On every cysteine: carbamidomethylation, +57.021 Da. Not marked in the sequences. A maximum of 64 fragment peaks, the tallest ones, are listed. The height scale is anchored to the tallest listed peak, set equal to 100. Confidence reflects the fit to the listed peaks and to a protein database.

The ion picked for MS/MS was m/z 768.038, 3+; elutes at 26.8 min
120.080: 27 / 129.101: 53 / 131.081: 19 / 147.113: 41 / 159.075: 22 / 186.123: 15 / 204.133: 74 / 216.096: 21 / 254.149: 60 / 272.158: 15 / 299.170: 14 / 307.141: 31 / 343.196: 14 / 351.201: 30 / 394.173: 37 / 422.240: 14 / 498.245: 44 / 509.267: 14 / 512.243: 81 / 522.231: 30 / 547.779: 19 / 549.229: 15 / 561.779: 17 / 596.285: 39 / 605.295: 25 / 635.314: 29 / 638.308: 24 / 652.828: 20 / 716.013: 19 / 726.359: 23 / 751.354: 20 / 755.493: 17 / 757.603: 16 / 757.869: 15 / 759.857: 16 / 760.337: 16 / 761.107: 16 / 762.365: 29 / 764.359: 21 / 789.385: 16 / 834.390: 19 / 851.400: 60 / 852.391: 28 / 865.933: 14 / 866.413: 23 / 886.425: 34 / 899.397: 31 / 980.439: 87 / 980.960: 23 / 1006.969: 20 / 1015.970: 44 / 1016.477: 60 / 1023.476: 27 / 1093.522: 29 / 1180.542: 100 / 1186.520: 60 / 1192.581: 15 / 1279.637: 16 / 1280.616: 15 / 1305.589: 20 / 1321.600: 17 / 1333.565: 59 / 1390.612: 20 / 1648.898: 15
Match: GTIANDKGEHVSIESEIQSCK
Reliability: very strong
Formula: C94H156N28O37S | Monoisotopic mass: 2301.0907 Da | Cleavages seen: 16 of 20 | Protein: Mitotic chromosome and X-chromosome-associated protein mix-1 (mix-1, Q09591) | Location: 385-405 | Order taken from the database: G1-T2, N5-D6, K7-E9
Explained peaks: 129.10 = y1-H2O, 131.08 = a2, 147.11 = y1, 159.08 = b2, 186.12 = internal KG, 216.10 = internal QS, 254.15 = b3-H2O, 272.16 = b3, 299.17 = internal IAN, 307.14 = y2, 343.20 = b4, 394.17 = y3, 512.24 = b10 2+, 522.23 = y4, 561.78 = b11 2+, 596.29 = b12-H2O 2+, 605.30 = b12 2+, 635.31 = y5, 652.83 = b13-H2O 2+, 726.36 = b14 2+, 762.37 = precursor-NH3 3+, 764.36 = y6, 834.39 = b16 2+, 851.40 = y7, 865.93 = y15 2+, 886.43 = b9, 980.44 = y8, 1006.97 = y18-H2O 2+, 1015.97 = y18 2+, 1016.48 = y18 2+ iso1, 1023.48 = b10, 1093.52 = y9, 1180.54 = y10, 1279.64 = y11

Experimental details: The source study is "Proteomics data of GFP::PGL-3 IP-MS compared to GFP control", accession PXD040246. The sample was sourced from Caenorhabditis elegans. Conditions of this sample: material: embryos; treatment: heat stress (26 °C); extract: GFP-Trap immunoprecipitation. Protease for the digest: trypsin. Mass spectrometer Orbitrap Exploris 480, fragmentation HCD.